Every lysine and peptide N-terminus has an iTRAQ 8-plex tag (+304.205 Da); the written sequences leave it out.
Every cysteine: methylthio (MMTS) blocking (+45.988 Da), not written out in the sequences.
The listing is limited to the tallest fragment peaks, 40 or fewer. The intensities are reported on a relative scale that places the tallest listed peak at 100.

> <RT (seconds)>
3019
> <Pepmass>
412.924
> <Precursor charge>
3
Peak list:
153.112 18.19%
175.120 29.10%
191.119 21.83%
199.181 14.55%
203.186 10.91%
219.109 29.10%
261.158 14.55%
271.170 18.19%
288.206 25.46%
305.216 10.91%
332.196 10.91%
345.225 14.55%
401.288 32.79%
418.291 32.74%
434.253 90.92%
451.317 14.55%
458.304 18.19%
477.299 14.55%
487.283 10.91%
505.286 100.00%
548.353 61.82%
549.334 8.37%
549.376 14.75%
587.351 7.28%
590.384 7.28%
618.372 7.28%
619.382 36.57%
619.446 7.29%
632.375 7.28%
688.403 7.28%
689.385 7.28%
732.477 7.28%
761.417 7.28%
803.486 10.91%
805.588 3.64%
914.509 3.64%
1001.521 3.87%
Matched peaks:
y1 +R: 175.120
y2 +I: 288.206
y3 +I: 401.288
y4 +F: 548.353
y5 +A: 619.382
y6 +L: 732.477
b1 +E: 434.253
b2 +A: 505.286
b3 +L: 618.372
y2-NH3: 271.170
b2-H2O: 487.283
a2: 477.299
a3: 590.384
FI internal: 261.158
LAF internal: 332.196
Candidates, best first:
- EALAFIIR [99%]
Modified residues: only the fixed ones
Formula: C51[13C]7H97N14[15N]O14
Share of listed intensity explained: 63%
Bonds covered: 7 of 7
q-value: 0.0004
Neutral mass: 1235.750 Da
Residues the ladder does not order: none

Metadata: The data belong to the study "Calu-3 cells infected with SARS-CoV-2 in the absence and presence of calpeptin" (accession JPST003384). Species sampled: Homo sapiens. Sample details: strain: Calu-3; material: cells. enzyme=trypsin. MS used: TripleTOF 5600.